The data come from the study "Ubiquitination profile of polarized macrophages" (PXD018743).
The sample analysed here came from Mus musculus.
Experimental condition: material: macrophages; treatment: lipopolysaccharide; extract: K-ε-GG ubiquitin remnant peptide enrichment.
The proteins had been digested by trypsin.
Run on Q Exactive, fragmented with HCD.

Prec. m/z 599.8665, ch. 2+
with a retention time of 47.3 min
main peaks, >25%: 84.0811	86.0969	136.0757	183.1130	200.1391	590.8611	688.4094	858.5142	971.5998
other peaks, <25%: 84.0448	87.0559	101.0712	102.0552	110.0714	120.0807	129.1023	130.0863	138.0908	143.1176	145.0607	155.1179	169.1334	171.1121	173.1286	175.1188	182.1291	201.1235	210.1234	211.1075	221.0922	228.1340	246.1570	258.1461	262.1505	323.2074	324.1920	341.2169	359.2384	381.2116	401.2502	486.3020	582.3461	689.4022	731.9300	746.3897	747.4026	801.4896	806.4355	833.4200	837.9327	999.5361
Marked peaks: 175.1188 -> y1, 246.1570 -> y2, 359.2384 -> y3, 688.4094 -> y5, 801.4896 -> y6, 401.2502 -> y6++, 858.5142 -> y7, 971.5998 -> y8, 486.3020 -> y8++, 228.1340 -> b2, 341.2169 -> b3, 210.1234 -> b2-H2O, 211.1075 -> b2-NH3, 323.2074 -> b3-H2O, 324.1920 -> b3-NH3, 381.2116 -> b4-NH3, 101.0712 -> a1, 200.1391 -> a2, 590.8611 -> prec-H2O++, 143.1176 -> int. LG-CO, 171.1121 -> int. LG, 173.1286 -> int. LS-CO, 183.1130 -> int. LS-H2O, 201.1235 -> int. LS, 258.1461 -> int. GLS, 84.0448 -> imm(Q-NH3), 86.0969 -> imm(L/I)
Best match: QVLGLSK(+114.04)LAR
How sure: 0.99
Modifications: a diglycine remnant of ubiquitin on K7; Molecular formula: C52H95N17O15; Precursor mass error: -0.8 ppm; Intensity explained: 71%; Bond coverage: 7 of 9; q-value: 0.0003; Protein match: GTP cyclohydrolase 1 (Gch1, Q05915); Organism: Mus musculus; Observed mass: 1197.718 Da